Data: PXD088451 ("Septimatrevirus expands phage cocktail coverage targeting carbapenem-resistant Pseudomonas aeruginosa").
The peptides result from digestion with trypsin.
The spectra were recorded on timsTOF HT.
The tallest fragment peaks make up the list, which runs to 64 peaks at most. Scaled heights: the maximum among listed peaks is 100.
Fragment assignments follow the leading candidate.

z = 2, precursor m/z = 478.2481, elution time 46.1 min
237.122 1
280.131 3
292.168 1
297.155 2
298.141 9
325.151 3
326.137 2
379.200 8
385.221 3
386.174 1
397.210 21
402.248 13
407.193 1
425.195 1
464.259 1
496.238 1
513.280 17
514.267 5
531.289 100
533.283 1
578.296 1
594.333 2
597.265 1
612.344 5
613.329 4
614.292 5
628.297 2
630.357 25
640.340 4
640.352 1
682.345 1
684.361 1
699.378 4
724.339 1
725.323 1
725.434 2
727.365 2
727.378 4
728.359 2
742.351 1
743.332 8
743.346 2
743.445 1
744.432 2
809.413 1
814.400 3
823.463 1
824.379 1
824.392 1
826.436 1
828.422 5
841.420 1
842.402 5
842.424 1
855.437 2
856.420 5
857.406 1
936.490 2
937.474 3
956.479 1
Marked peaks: a3 at 298.141, b3 at 326.137, y3-NH3 at 385.221, y3 at 402.248, b4-H2O at 407.193, y4-H2O at 513.280, y4-NH3 at 514.267, y4 at 531.289, y5-H2O at 612.344, y5-NH3 at 613.329, y5 at 630.357, y6-H2O at 725.434, y6 at 743.445
Leading candidate: DN(-nh3)LVELNR - fair